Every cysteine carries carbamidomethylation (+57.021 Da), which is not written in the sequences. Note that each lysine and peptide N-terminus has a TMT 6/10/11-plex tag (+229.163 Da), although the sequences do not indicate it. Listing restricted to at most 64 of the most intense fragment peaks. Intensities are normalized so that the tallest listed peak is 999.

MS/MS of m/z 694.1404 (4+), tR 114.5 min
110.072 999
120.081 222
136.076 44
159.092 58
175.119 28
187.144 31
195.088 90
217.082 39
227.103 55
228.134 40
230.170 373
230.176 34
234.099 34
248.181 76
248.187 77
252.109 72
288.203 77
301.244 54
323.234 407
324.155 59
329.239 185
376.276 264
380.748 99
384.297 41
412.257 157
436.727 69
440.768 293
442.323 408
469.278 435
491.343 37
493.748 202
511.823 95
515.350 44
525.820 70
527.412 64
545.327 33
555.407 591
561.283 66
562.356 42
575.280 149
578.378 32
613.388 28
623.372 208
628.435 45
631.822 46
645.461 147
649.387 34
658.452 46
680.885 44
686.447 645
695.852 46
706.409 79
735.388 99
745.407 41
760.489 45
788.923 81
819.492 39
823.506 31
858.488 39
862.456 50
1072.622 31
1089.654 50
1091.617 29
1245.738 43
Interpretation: VLIMHGGLFSEDGVTLDDIRK, near certain
Modifications: only the fixed ones; Chemical formula: C118[13C]8H207N29[15N]2O36S; Theoretical neutral mass: 2772.5250 Da; Precursor mass error: +2.7 ppm; Matched intensity: 79%; Bonds covered: 16 of 20; From protein: Serine/threonine-protein phosphatase 5 (PPP5C, P53041)
Matched peaks:
imm H	110.072
imm F	120.081
internal-HG	195.088
internal-SE	217.082
internal-GGL	228.134
whole tag	230.170
internal-HGG	252.109
a1	301.244
y3²⁺	323.234
b1	329.239
y1	376.276
y4²⁺	380.748
b5²⁺	412.257
b6²⁺	440.768
b2	442.323
b7²⁺	469.278
y2-NH3	515.350
b8²⁺	525.820
a3	527.412
y7²⁺	545.327
b3	555.407
y9²⁺	623.372
y3-NH3	628.435
y3	645.461
a4	658.452
y10²⁺	680.885
b4	686.447
y11²⁺	745.407
y4	760.489
y12²⁺	788.923
b5	823.506
y5-NH3	858.488
y13²⁺	862.456
y7-NH3	1072.622
y7	1089.654
y9	1245.738

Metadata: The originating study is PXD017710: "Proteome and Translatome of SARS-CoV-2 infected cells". Sample: Homo sapiens. Protein cleavage by trypsin. Instrument = Q Exactive HF; fragmentation = HCD.